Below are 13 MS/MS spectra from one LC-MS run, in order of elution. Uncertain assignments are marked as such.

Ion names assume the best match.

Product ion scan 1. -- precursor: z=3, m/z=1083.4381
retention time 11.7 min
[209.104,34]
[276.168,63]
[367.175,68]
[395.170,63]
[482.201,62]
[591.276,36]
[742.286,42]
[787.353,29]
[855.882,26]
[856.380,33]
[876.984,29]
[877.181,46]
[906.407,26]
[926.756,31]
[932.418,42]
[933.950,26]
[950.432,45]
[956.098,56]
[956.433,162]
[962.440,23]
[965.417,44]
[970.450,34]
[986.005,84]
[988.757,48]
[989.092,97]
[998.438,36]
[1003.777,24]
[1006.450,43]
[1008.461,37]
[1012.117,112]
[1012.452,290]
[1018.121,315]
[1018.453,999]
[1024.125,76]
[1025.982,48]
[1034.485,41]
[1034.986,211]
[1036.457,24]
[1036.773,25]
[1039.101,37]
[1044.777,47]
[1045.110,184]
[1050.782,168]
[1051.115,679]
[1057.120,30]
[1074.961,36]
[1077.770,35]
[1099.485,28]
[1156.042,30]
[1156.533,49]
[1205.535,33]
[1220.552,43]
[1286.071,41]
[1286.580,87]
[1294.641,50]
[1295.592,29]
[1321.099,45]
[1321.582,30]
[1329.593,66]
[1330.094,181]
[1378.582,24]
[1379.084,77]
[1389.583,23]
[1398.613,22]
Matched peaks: y2 = 276.17, a4 = 367.18, b4 = 395.17, b5 = 482.20, y5 = 591.28, b7 = 742.29, prec-H3PO4+++ = 1050.78, prec-NH3+++ = 1077.77, y23-H3PO4++ = 1378.58, y23-H3PO4++ M+1 = 1379.08
Call: ADAHSMELEEKTHSREQS(+79.97)SQES(+79.97)GEETR
How sure: 15%
Not ruled out: ADAHSMELEEKTHSREQSS(+79.97)QES(+79.97)GEETR (confidence 15%); ADAHSMELEEKTHSREQS(+79.97)S(+79.97)QESGEETR (confidence 10%); ADAHSMELEEKTHS(+79.97)REQSSQES(+79.97)GEETR (confidence 5%); something else (confidence 55%)
The fragments leave the site open.

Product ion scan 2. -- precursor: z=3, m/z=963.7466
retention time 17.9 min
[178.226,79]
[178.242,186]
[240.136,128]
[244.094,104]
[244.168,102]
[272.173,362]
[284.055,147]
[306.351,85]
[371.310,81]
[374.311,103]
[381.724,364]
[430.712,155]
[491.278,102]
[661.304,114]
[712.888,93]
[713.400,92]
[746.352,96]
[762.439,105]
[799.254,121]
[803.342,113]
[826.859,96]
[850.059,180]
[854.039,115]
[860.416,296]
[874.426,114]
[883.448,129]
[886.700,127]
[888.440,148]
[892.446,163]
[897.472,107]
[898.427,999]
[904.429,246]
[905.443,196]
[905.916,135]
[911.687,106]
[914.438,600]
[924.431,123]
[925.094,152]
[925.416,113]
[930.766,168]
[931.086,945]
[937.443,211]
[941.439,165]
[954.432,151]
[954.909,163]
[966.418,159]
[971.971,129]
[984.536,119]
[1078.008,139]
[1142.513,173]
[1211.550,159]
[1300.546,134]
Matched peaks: b3 = 244.09, y2 = 272.17, y7-H3PO4++ = 381.72, y7++ = 430.71, y14++ = 746.35, y7-H3PO4 = 762.44, y7 = 860.42, prec-H3PO4+++ = 931.09, y17++ = 937.44, b19-H3PO4++ = 966.42, y18-H3PO4++ = 971.97, y20-H3PO4++ = 1078.01, y21-H3PO4++ = 1142.51, b12-H3PO4 = 1300.55
Call: GADYTEPDS(+79.97)PREPPGGAHDPAPRS(+79.97)PR
How sure: 90%

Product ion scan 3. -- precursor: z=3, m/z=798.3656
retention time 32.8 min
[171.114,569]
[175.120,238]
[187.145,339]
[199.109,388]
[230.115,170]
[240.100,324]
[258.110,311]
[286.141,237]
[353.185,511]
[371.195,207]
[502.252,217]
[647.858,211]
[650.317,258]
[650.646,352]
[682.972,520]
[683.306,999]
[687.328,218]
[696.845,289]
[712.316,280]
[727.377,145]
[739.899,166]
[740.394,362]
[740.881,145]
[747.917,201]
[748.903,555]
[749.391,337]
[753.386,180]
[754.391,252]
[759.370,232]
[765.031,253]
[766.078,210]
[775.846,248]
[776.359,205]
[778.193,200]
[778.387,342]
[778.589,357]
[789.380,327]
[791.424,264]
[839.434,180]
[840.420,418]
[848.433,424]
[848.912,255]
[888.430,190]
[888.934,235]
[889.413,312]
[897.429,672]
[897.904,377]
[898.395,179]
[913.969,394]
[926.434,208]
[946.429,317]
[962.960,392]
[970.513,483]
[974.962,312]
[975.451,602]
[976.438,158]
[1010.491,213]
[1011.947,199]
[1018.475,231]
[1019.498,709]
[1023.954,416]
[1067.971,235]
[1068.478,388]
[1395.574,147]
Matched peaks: y1 = 175.12, a2 = 230.12, b2-H2O = 240.10, b2 = 258.11, b3-H2O = 353.19, b3 = 371.20, y13-H3PO4++ = 696.85, y14-H3PO4++ = 753.39, y16-H3PO4++ = 840.42, y16++ = 889.41, y17-H3PO4++ = 897.43, y17++ = 946.43, y18-H3PO4++ = 962.96, y18++ = 1011.95, y19++ = 1068.48
Call: EQLMNSSLGS(+79.97)GTAS(+79.97)LRSNPKR
How sure: 25%
Not ruled out: EQLMNSSLGSGTAS(+79.97)LRS(+79.97)NPKR (confidence 20%); EQLMNSSLGS(+79.97)GTASLRS(+79.97)NPKR (confidence 20%); EQLMNSSLGS(+79.97)GT(+79.97)ASLRSNPKR (confidence 10%); something else (confidence 25%)
The fragments leave the site open.

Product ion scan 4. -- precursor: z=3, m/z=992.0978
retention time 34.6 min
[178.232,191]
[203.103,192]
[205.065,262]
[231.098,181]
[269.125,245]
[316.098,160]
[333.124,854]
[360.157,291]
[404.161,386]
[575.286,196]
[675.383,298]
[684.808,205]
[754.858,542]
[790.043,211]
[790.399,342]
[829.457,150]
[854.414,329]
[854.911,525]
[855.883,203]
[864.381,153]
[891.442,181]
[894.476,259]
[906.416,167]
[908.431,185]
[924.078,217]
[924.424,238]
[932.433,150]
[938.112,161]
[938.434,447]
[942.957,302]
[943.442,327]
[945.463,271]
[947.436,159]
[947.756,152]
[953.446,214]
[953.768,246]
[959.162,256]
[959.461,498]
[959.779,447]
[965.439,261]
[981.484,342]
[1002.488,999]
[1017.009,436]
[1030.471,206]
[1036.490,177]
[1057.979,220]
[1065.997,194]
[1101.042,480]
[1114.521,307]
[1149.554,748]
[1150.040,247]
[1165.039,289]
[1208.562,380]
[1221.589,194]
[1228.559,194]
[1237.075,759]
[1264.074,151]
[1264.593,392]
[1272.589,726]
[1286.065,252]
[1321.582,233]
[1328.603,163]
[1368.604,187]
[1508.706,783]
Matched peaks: b2 = 205.07, b3-CH4SO = 269.13, b3-NH3 = 316.10, b3 = 333.12, PFD internal = 360.16, b4 = 404.16, y10++ = 575.29, y6 = 675.38, b14-H3PO4++ = 684.81, y13++ = 754.86, y7 = 790.40, y15++ = 854.41, y15++ M+1 = 854.91, b17-H3PO4++ = 864.38, y25+++ = 924.08, y9 = 1002.49, y19-H3PO4++ = 1057.98, y20-H3PO4++ = 1114.52, y10 = 1149.55, y21-H3PO4++ = 1165.04, y22-H3PO4++ = 1208.56, y23-H3PO4++ = 1237.08, y11 = 1264.59, y24-H3PO4++ = 1272.59, y23++ = 1286.07, y24++ = 1321.58, b14-H3PO4 = 1368.60, y13 = 1508.71
Call: M(+15.99)GQAGSTIS(+79.97)NSHAQPFDFPDDSQNAKK
How sure: 55%
Not ruled out: M(+15.99)GQAGSTISNS(+79.97)HAQPFDFPDDSQNAKK (confidence 40%)
The fragments leave the site open.

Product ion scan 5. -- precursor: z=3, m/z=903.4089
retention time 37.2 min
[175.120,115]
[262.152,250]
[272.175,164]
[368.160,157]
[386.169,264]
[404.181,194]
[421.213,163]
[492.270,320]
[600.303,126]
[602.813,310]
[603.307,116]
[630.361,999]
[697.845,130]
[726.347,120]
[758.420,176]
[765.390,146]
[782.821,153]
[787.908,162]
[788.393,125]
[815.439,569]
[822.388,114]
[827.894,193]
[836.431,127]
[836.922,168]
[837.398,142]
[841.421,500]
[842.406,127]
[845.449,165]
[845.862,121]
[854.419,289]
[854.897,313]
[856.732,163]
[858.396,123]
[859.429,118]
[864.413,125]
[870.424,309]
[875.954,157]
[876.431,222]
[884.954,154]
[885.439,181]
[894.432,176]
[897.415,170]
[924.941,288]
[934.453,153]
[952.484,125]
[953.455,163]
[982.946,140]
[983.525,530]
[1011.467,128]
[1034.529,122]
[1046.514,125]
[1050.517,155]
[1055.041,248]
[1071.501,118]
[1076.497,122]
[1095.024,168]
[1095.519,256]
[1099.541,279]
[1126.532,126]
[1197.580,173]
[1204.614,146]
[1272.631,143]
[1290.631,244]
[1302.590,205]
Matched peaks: y1 = 175.12, y2 = 262.15, b5-H2O = 386.17, b5 = 404.18, y10++ = 492.27, b7 = 600.30, y6 = 630.36, b9-H3PO4 = 726.35, y7 = 758.42, y8 = 815.44, y18++ = 894.43, prec-H2O+++ = 897.42, y10 = 983.53, b15-H3PO4 = 1272.63, y27-NH3++ = 1302.59
Call: SSGATPVS(+79.97)GPPPPSAS(+79.97)STPAGQPTAVSR
How sure: 15%
Not ruled out: SSGATPVS(+79.97)GPPPPSASS(+79.97)TPAGQPTAVSR (confidence 15%); SSGATPVS(+79.97)GPPPPSASST(+79.97)PAGQPTAVSR (confidence 10%); SSGATPVSGPPPPSASS(+79.97)T(+79.97)PAGQPTAVSR (confidence 5%); something else (confidence 55%)
The fragments leave the site open.

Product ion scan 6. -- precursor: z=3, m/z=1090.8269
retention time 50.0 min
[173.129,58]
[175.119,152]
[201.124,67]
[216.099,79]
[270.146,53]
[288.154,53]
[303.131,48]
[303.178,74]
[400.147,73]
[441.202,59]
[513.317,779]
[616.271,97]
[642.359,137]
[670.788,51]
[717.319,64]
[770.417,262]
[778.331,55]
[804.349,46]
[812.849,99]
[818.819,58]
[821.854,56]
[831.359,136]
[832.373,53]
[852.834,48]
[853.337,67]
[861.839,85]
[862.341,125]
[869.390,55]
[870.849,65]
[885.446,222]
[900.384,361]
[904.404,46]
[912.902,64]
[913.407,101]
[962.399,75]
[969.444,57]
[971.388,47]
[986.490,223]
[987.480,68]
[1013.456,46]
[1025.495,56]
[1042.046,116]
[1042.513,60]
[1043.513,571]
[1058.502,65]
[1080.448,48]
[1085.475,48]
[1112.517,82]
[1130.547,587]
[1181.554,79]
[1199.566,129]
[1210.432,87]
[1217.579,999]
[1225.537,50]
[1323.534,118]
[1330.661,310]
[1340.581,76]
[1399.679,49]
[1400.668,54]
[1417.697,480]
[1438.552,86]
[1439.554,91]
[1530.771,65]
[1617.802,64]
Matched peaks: SL-CO internal = 173.13, y1 = 175.12, SL internal = 201.12, a3 = 216.10, SLS-H2O internal = 270.15, SLS internal = 288.15, SQS internal = 303.13, y2 = 303.18, PDLD internal = 441.20, y4 = 513.32, b6 = 616.27, y5 = 642.36, b13-H3PO4++ = 670.79, b7 = 717.32, y6 = 770.42, b15-H3PO4++ = 778.33, b15-NH3++ = 818.82, b16-H3PO4++ = 821.85, b8 = 831.36, b16-H2O++ = 861.84, b16-H2O++ M+1 = 862.34, b16++ = 870.85, y7 = 885.45, b9-H3PO4 = 900.38, y8 = 986.49, y9-H2O = 1025.50, y9 = 1043.51, y10 = 1130.55, y11-H2O = 1199.57, b11 = 1210.43, y11 = 1217.58, b12-H3PO4 = 1225.54, b12 = 1323.53, y12 = 1330.66, b13-H3PO4 = 1340.58, y13-H2O = 1399.68, y13-NH3 = 1400.67, y13 = 1417.70, b13 = 1438.55, b13 M+1 = 1439.55, y14 = 1530.77, y15 = 1617.80
Call: GDADTRTNS(+79.97)PDLDSQSLSLSSGTDQEPLQR
How sure: 99%

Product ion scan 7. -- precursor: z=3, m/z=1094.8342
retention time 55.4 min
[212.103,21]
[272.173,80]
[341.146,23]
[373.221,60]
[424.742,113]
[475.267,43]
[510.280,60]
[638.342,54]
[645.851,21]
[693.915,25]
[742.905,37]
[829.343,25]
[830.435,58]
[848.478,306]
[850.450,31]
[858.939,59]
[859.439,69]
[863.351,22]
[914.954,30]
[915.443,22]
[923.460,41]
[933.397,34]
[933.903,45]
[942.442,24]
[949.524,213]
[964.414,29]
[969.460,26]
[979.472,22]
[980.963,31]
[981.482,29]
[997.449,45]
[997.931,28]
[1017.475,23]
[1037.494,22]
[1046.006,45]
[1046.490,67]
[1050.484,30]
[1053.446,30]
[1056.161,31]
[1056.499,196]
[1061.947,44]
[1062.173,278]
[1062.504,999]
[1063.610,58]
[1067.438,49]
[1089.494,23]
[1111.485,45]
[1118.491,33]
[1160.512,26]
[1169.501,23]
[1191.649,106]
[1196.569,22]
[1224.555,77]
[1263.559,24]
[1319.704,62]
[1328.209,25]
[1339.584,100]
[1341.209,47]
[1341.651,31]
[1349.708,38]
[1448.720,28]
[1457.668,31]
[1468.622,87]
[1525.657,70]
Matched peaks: PN internal = 212.10, y2 = 272.17, PNE internal = 341.15, y3 = 373.22, y7++ = 424.74, y8++ = 475.27, y4 = 510.28, y5 = 638.34, y14++ = 830.44, y7 = 848.48, y15++ = 858.94, y15++ M+1 = 859.44, b7-H3PO4 = 863.35, y16-NH3++ = 914.95, y16++ = 923.46, b16-H3PO4++ = 933.40, b16-H3PO4++ M+1 = 933.90, y8 = 949.52, b8-H3PO4 = 964.41, y17++ = 980.96, b18-H3PO4++ = 1061.95, prec-H3PO4+++ = 1062.17, prec-H3PO4+++ M+1 = 1062.50, b9-H3PO4 = 1111.49, b19-H3PO4++ = 1118.49, y10 = 1191.65, b10-H3PO4 = 1224.56, y11 = 1319.70, b11-H3PO4 = 1339.58, b12-H3PO4 = 1468.62, b13-H3PO4 = 1525.66
Call: YSEERES(+79.97)TFLDEGPNEQEITPLQHTPR
How sure: 45%
Not ruled out: YS(+79.97)EERESTFLDEGPNEQEITPLQHTPR (confidence 40%); YSEEREST(+79.97)FLDEGPNEQEITPLQHTPR (confidence 15%)
The fragments leave the site open.

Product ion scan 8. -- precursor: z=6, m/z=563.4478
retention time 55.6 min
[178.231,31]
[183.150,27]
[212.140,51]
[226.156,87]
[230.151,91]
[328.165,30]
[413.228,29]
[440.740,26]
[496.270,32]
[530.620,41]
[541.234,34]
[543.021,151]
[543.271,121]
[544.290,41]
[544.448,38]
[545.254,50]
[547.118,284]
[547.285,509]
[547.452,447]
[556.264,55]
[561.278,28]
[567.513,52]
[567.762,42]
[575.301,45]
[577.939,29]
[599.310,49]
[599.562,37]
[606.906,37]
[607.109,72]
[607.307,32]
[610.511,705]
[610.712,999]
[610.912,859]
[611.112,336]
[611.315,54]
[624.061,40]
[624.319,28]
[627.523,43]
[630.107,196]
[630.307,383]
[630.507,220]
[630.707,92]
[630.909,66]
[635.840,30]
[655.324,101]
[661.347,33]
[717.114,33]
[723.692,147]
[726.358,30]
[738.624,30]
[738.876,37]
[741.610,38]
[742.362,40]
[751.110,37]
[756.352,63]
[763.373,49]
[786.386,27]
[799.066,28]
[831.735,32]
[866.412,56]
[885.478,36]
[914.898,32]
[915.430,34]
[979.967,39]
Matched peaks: b2-H2O = 212.14, b2 = 230.15, y7++ = 413.23, y9-H3PO4++ = 496.27, y9++ = 545.25, prec-H3PO4^6 = 547.12, prec-H3PO4^6 M+1 = 547.29, prec-H3PO4^6 M+2 = 547.45, y5 = 575.30, y18+++ = 756.35, y14++ = 914.90, y15-H3PO4++ = 915.43, y16-H3PO4++ = 979.97
Call: TKPSSHFVPKPIEVC(+57.02)MYREPS(+79.97)LHEIGEK
How sure: 90%

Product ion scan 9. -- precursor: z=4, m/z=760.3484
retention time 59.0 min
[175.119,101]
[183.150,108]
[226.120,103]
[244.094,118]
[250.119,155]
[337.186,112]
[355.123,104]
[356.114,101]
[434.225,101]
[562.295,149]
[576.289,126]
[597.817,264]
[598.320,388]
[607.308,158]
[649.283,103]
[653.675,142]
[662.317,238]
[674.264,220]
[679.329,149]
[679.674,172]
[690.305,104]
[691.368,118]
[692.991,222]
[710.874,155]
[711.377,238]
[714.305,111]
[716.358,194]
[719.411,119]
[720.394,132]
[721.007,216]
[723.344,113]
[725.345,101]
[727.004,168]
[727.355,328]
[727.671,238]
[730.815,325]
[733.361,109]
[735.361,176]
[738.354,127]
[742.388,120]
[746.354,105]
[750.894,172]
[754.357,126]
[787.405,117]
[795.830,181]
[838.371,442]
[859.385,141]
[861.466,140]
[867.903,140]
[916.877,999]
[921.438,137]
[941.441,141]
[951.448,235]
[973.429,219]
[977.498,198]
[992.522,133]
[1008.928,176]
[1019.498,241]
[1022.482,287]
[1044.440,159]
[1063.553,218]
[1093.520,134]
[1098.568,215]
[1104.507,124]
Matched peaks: b18+++ = 649.28, b13++ = 674.26, y6 = 723.34, y13++ = 725.35, b14++ = 730.82, b15-H3PO4++ = 746.35, y7 = 838.37, b17++ = 916.88, y8 = 951.45, b18++ = 973.43, b19++ = 1008.93, y9 = 1022.48, b20++ = 1044.44, y10 = 1093.52
Call: KSEPSS(+79.97)PDHGSSAIEQDLAALDAEM(+15.99)TQK
How sure: 40%
Not ruled out: KSEPS(+79.97)SPDHGSSAIEQDLAALDAEM(+15.99)TQK (confidence 15%); KS(+79.97)EPSSPDHGSSAIEQDLAALDAEM(+15.99)TQK (confidence 15%); KSEPSSPDHGS(+79.97)SAIEQDLAALDAEM(+15.99)TQK (confidence 5%); something else (confidence 25%)
The fragments leave the site open.

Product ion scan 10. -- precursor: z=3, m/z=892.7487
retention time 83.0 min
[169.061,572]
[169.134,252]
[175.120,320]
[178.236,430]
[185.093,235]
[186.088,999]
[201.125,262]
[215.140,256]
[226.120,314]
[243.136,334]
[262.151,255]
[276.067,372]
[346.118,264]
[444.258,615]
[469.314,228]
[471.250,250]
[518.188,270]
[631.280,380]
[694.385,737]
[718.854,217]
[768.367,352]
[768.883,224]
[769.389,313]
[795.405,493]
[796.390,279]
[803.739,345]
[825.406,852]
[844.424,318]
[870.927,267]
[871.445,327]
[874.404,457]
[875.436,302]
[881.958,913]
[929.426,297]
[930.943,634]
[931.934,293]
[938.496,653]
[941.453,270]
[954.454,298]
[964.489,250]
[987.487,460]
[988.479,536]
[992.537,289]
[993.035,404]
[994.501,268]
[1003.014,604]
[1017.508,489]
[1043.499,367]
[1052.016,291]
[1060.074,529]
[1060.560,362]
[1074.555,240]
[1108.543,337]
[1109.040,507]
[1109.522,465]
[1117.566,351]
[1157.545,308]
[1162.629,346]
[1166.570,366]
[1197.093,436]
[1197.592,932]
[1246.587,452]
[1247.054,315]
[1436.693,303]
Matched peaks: b2-NH3 = 169.06, y1 = 175.12, b2 = 186.09, SL internal = 201.13, LE-CO internal = 215.14, LE internal = 243.14, y2 = 262.15, C(+57.02)D internal = 276.07, b3 = 346.12, y4-H3PO4 = 444.26, DLEL internal = 471.25, y12-H3PO4++ = 718.85, y14-H3PO4++ = 825.41, y14++ = 874.40, y15-H3PO4++ = 881.96, b8 = 929.43, y15++ = 930.94, y16-H3PO4++ = 938.50, y16++ = 987.49, y17-H3PO4++ = 1003.01, y8 = 1017.51, b9 = 1043.50, y17++ = 1052.02, y18++ = 1108.54, y18++ M+1 = 1109.04, y19-NH3++ = 1157.55, y10-H3PO4 = 1162.63, y20-H3PO4++ = 1197.09, y20-H3PO4++ M+1 = 1197.59, y12-H3PO4 = 1436.69
Call: GQC(+57.02)DLELINVC(+57.02)NENSLFKS(+79.97)LSR
How sure: 90%
Not ruled out: GQC(+57.02)DLELINVC(+57.02)NENSLFKSLS(+79.97)R (confidence 5%)
The fragments leave the site open.

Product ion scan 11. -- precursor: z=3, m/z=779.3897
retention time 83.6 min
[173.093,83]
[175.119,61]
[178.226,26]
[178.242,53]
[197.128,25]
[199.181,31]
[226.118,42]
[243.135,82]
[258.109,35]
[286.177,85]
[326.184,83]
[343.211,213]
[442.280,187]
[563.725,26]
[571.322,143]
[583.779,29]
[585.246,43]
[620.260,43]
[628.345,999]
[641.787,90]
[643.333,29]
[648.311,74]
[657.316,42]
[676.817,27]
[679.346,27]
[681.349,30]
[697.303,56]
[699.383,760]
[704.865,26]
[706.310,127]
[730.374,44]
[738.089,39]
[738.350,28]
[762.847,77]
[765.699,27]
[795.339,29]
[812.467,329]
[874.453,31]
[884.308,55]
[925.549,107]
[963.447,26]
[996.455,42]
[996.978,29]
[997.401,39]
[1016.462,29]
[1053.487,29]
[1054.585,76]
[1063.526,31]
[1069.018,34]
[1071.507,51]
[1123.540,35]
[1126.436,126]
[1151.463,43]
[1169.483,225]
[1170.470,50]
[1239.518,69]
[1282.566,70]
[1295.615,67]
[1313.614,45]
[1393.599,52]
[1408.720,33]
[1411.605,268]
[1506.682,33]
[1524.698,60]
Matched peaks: b2 = 173.09, y1 = 175.12, VP internal = 197.13, EL internal = 243.14, AGE internal = 258.11, b3 = 286.18, y3-NH3 = 326.18, y3 = 343.21, y4 = 442.28, y5 = 571.32, y6 = 628.35, y7 = 699.38, b8 = 795.34, y8 = 812.47, y9 = 925.55, y10 = 1054.59, b12-H3PO4 = 1071.51, b12-H2O = 1151.46, b12 = 1169.48, b13 = 1282.57, b14-H3PO4 = 1313.61, b14-H2O = 1393.60, b14 = 1411.61, b15-H2O = 1506.68, b15 = 1524.70
Call: TALPTS(+79.97)GSSTGELELLAGEVPAR
How sure: 30%
Not ruled out: TALPTSGS(+79.97)STGELELLAGEVPAR (confidence 25%); TALPT(+79.97)SGSSTGELELLAGEVPAR (confidence 20%); TALPTSGSS(+79.97)TGELELLAGEVPAR (confidence 15%)
The fragments leave the site open.

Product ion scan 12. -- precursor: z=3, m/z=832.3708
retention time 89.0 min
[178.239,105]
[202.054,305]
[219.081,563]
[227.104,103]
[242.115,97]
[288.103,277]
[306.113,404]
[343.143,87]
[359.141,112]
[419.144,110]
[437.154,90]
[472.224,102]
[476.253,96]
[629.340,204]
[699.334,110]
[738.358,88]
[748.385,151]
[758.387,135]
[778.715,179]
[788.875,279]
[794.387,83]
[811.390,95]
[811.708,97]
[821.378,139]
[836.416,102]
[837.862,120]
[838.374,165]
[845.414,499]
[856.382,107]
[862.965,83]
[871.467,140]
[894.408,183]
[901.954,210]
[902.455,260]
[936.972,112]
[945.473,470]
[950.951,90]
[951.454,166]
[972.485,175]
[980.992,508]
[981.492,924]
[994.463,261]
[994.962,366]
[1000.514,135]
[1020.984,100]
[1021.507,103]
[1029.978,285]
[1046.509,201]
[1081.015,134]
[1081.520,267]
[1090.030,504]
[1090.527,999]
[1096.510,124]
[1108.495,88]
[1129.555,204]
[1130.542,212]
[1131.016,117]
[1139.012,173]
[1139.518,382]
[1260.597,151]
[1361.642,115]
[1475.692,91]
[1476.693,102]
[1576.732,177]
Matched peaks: b2 = 219.08, b3-CH4SO = 242.12, b3-H2O = 288.10, b3 = 306.11, b4-H2O = 419.14, b4 = 437.15, y5-H3PO4 = 629.34, y6-H3PO4 = 758.39, y13-H3PO4++ = 788.88, y13++ = 837.86, y14-H3PO4++ = 845.41, y7-H3PO4 = 871.47, y14++ = 894.41, y15-H3PO4++ = 901.95, y15-H3PO4++ M+1 = 902.46, y16-H3PO4++ = 945.47, y15++ = 950.95, y15++ M+1 = 951.45, b10-CH4SO = 972.49, y17-H3PO4++ = 980.99, y17-H3PO4++ M+1 = 981.49, y16++ = 994.46, y16++ M+1 = 994.96, y8-H3PO4 = 1000.51, y17-H2O++ = 1020.98, y17++ = 1029.98, y18-H3PO4++ = 1046.51, y19-H3PO4++ = 1090.03, y19-H3PO4++ M+1 = 1090.53, y9-H3PO4 = 1129.56, y19++ = 1139.01, y19++ M+1 = 1139.52, y10-H3PO4 = 1260.60, y11-H3PO4 = 1361.64, y12-H3PO4 = 1475.69, y12-H3PO4 M+1 = 1476.69, y13-H3PO4 = 1576.73
Call: AM(+15.99)SMASILTNTMEELEES(+79.97)RQK
How sure: 99%

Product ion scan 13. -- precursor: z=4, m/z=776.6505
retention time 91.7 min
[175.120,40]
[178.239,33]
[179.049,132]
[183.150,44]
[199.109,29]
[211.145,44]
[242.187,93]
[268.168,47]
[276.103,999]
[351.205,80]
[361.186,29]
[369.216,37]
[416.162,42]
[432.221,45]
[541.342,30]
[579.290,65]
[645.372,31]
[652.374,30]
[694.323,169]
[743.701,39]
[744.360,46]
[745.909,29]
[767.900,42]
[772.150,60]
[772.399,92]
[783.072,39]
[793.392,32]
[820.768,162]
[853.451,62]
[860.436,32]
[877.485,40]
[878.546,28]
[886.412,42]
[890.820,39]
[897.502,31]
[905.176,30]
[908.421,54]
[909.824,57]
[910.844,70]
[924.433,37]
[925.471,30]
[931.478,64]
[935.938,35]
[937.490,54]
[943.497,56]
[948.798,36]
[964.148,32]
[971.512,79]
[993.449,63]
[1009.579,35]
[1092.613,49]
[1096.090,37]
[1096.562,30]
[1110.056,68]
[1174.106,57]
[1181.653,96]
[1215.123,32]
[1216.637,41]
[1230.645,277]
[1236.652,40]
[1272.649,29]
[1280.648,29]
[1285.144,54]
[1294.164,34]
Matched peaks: y1 = 179.05, PL-CO internal = 183.15, TP internal = 199.11, PL internal = 211.15, b2 = 242.19, PLG internal = 268.17, y2 = 276.10, PLGT internal = 369.22, y4-H2O = 416.16, b5 = 541.34, b13++ = 745.91, prec-H2O++++ = 772.15, prec-NH3++++ = 772.40, b20+++ = 783.07, b21+++ = 820.77, b23+++ = 890.82, b9-H2O = 897.50, b24+++ = 909.82, b25+++ = 943.50, b17-H3PO4++ = 971.51, b20++ = 1174.11, b21-H3PO4++ = 1181.65, b21++ = 1230.65
Call: LKAEVSSSIYFHKPRES(+79.97)PPLLPLGTPC(+57.02)
How sure: 65%
Not ruled out: LKAEVS(+79.97)SSIYFHKPRESPPLLPLGTPC(+57.02) (confidence 10%); LKAEVSSS(+79.97)IYFHKPRESPPLLPLGTPC(+57.02) (confidence 5%); LKAEVSS(+79.97)SIYFHKPRESPPLLPLGTPC(+57.02) (confidence 5%)
The fragments leave the site open.

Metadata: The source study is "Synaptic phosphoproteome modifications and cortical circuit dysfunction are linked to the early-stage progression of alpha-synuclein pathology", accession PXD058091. Sample: Mus musculus. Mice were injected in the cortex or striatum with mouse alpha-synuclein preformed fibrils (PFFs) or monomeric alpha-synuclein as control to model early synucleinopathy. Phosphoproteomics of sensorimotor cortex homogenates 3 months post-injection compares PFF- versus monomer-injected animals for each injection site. Sample conditions: strain: C57; material: sensorimotor cortex homogenate; treatment: alpha-synuclein preformed fibrils; time: 3 months post-injection; extract: phosphopeptide enrichment (PolyMAC). The digest was prepared with trypsin. The measurements used Orbitrap Fusion Lumos as the mass spectrometer and HCD for fragmentation.